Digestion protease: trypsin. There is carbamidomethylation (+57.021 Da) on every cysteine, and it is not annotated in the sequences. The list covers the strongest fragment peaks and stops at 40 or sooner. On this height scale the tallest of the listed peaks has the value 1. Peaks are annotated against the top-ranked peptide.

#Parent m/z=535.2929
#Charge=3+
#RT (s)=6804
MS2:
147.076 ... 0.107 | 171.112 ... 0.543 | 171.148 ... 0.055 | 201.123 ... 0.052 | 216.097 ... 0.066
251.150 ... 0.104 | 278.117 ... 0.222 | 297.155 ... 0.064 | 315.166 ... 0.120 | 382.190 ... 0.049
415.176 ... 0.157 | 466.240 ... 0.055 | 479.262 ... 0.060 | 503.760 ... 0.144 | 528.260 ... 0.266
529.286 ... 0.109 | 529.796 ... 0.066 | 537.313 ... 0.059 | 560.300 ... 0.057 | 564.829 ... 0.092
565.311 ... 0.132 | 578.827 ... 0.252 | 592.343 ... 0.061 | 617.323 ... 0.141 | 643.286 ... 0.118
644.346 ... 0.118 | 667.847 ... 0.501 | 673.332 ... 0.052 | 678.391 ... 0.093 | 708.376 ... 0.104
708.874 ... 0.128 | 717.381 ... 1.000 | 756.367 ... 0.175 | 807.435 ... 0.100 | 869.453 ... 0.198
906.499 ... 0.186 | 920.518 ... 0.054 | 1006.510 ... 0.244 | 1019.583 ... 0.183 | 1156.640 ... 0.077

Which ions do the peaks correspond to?
y(1): 147.076
y(2): 278.117
y(3): 415.176
y(4): 528.260
y(5): 643.286
y(6): 756.367
y(7): 869.453
y(8): 1006.510
y(8)++: 503.760
y(9)++: 560.300
y(10)++: 617.323
y(11)++: 667.847
y(12)++: 717.381
b(2): 171.112
y(12)-H2O++: 708.376
y(12)-NH3++: 708.874
precursor-H2O+++: 529.286
VT internal: 201.123
TN internal: 216.097
LH internal: 251.150
VTN-H2O internal: 297.155
VTN internal: 315.166
LHM internal: 382.190
TNLH internal: 466.240
HLLD internal: 479.262

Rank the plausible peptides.
  AVVTNLHLLDLHMQ 0.99

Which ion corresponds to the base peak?
The annotation at m/z 717.381 is y(12)++, which stands for the last 12 residues (VTNLHLLDLHMQ), charge 2+.

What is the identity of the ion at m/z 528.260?
That's y(4) at m/z 528.260, in other words the last 4 residues (LHMQ), charge 1+.

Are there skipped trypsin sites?
No missed cleavages.

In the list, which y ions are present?
y1, y2, y3, y4, y5, y6, y7, y8, y9, y10, y11 and y12.